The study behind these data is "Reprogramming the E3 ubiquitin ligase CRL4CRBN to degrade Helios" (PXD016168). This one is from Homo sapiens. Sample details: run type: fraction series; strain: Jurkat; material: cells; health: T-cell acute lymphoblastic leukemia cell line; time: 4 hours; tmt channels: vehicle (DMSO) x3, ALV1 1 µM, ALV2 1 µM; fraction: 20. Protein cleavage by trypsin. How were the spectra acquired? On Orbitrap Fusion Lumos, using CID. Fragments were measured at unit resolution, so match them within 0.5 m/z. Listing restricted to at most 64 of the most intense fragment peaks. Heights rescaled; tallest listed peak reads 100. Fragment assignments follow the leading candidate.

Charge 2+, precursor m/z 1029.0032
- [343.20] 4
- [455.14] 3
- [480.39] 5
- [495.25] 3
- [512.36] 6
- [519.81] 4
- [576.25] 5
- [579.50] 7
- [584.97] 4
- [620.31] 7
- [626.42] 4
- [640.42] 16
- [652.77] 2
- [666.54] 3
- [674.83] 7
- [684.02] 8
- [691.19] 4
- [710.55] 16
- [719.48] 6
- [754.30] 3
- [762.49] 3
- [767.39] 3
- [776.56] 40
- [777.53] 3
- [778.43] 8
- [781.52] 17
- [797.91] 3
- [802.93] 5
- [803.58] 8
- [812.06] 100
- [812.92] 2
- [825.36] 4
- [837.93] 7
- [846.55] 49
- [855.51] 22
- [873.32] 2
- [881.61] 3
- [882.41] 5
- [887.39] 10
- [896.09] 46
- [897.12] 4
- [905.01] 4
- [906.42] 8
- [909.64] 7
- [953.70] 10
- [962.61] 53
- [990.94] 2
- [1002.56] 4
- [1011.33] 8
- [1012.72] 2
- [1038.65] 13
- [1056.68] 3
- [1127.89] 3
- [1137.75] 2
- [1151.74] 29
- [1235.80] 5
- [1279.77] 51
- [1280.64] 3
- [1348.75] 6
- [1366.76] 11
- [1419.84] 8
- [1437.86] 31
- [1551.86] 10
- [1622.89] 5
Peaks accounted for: 620.31 (y6) | 778.43 (y8) | 906.42 (y9) | 343.20 (b1) | 480.39 (b2) | 579.50 (b3) | 666.54 (b4) | 781.52 (b5) | 909.64 (b6) | 1038.65 (b7) | 1151.74 (b8) | 1279.77 (b9) | 640.42 (b9²⁺) | 1366.76 (b10) | 1437.86 (b11) | 1551.86 (b12) | 776.56 (b12²⁺) | 1622.89 (b13) | 812.06 (b13²⁺) | 855.51 (b14²⁺) | 962.61 (b16²⁺) | 1002.56 (y10-NH3) | 1348.75 (b10-H2O) | 1419.84 (b11-H2O) | 710.55 (b11-H2O²⁺) | 846.55 (b14-H2O²⁺) | 896.09 (b15-H2O²⁺) | 953.70 (b16-H2O²⁺) | 881.61 (a6) | 1280.64 (b9 iso1)
Leading candidate: (tmt)-IHVSDQELQSANASVDD
How sure: 99%
Calculated mass: 2055.9912 Da | Share of listed intensity explained: 80% | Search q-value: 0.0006 | Protein: Ubiquitin-like modifier-activating enzyme 1 (UBA1, P22314) | Position in protein: 807-823 | Taxon: Homo sapiens | Observed mass: 2055.992 Da | Peptide ends: one end was not made by the enzyme | Order not fixed by the main ion series: V15-D16